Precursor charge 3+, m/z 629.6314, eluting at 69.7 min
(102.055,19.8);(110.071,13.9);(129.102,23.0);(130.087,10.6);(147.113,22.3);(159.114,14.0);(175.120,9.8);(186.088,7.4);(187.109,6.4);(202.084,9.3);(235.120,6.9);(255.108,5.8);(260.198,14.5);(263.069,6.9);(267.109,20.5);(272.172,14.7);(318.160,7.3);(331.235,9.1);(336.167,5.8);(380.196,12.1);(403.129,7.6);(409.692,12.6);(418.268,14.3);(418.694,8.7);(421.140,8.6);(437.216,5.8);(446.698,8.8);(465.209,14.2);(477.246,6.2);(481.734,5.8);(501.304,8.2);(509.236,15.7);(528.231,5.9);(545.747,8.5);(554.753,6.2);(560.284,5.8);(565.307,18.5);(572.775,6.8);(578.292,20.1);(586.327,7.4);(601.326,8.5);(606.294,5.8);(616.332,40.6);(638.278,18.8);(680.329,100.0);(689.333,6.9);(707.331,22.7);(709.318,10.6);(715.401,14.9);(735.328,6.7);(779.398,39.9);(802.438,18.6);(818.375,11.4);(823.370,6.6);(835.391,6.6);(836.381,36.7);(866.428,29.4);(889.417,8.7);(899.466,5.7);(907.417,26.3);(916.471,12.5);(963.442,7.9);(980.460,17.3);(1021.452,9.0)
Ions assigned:
  147.113 y1
  260.198 y2
  331.235 y3
  418.268 y4
  565.307 y5
  680.329 y6
  779.398 y7
  866.428 y8
  980.460 y9
  336.167 b3
  465.209 b4
  578.292 b5
  707.331 b6
  836.381 b7
  418.694 b7++
  907.417 b8
  1021.452 b9
  554.753 b10++
  129.102 y1-H2O
  130.087 y1-NH3
  501.304 y5-CH4SO
  616.332 y6-CH4SO
  715.401 y7-CH4SO
  916.471 y9-CH4SO
  963.442 y9-NH3
  481.734 y9-H2O++
  318.160 b3-H2O
  560.284 b5-H2O
  689.333 b6-H2O
  818.375 b7-H2O
  409.692 b7-H2O++
  889.417 b8-H2O
  545.747 b10-H2O++
  437.216 a4
  159.114 int SV-CO
  186.088 int AN
  187.109 int SV
  202.084 int NS
  235.120 int PH
  263.069 int DM[Oxidation]
  267.109 int HE
  380.196 int HEI
  421.140 int DM[Oxidation]SA
  477.246 int PHEI
  509.236 int HEIQ[Deamidated]
  606.294 int PHEIQ[Deamidated]
  735.328 int PHEIQ[Deamidated]E
  102.055 imm. E
  110.071 imm. H
Best hit: TPHEIQ[Deamidated]EANSVDM[Oxidation]SALK
Probability: 99%
Mods: deamidation on Q6 and oxidation on M13
Molecular formula: C78H127N21O31S
Theoretical neutral mass: 1885.8728 Da
Explained intensity: 84%
Bond coverage: 14 of 16
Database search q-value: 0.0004
Protein: Cytochrome b-c1 complex subunit Rieske, mitochondrial (RIP1, P08067)
Taxon: Saccharomyces cerevisiae
Neutral mass: 1885.872 Da
Residues the ladder does not order: T1-H3

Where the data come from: Biological source: Saccharomyces cerevisiae. The study asks how assembly of respiratory complex IV and ATP synthase (complex V) is coordinated in yeast mitochondria, identifying the protein Mra1 as a brake on complex IV assembly. Mitochondria from wild-type and knockout yeast were analysed by complexome profiling (blue-native gel slices) and by differential label-free proteomics of triplicate mitochondrial preparations. Conditions of this sample: material: mitochondria. Cleavage enzyme: trypsin. The measurements were made on Orbitrap Exploris 480.